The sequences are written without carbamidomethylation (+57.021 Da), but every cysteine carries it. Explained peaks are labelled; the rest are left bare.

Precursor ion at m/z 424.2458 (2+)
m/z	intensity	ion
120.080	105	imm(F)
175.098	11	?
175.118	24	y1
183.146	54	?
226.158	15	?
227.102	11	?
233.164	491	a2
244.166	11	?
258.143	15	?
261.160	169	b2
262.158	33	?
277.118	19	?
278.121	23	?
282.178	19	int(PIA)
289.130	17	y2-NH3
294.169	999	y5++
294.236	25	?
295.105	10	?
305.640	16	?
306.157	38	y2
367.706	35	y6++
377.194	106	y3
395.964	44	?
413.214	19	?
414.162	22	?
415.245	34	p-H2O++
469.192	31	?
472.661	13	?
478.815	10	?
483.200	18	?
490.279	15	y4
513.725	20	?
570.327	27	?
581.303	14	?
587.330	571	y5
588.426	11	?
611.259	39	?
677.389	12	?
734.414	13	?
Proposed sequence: LFPIAMR
Confidence: 99%
Share of listed intensity explained: 83%

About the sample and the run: Taxon: Homo sapiens. Conditions of this sample: strain: HepaRG; material: differentiated HepaRG cells. Protein digestion was performed with trypsin. What were the spectra measured on? 6550 iFunnel Q-TOF LC/MS.